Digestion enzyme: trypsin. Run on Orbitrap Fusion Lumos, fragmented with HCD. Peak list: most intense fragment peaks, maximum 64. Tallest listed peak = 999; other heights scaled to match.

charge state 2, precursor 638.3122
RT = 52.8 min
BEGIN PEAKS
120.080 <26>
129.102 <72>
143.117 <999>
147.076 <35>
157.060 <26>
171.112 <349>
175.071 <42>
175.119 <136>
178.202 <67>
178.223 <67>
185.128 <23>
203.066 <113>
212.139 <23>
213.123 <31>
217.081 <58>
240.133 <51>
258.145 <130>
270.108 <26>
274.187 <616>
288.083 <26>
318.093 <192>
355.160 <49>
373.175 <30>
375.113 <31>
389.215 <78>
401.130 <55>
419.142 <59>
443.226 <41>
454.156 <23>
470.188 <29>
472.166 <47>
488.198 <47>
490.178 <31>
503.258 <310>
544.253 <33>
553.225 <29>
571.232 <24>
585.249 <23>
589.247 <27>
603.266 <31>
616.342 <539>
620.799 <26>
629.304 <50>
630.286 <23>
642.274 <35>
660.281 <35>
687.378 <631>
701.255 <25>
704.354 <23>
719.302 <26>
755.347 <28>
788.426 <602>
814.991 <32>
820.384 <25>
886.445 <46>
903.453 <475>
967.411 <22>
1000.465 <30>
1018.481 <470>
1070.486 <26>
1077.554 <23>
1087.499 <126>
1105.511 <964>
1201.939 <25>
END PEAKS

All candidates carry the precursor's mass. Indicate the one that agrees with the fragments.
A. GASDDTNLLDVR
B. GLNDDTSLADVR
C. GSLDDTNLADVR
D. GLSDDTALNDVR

GLSDDTALNDVR (D). Matches (b and y ions) = 3 for A, 5 for B, 11 for C and 16 for D.

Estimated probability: 99%
Fragment matches:
143.117  a2
171.112  b2
175.071  internal-SD-CO
175.119  y1
185.128  internal-AL
203.066  internal-SD
217.081  internal-DT
240.133  b3-H2O
258.145  b3
274.187  y2
318.093  internal-SDD
355.160  b4-H2O
373.175  b4
389.215  y3
419.142  internal-SDDT
443.226  y8-H2O^2
470.188  b5-H2O
488.198  b5
503.258  y4
544.253  y10-H2O^2
571.232  b6-H2O
589.247  b6
616.342  y5
629.304  p-H2O^2
642.274  b7-H2O
660.281  b7
687.378  y6
788.426  y7
903.453  y8
1000.465  y9-H2O
1018.481  y9
1087.499  y10-H2O
1105.511  y10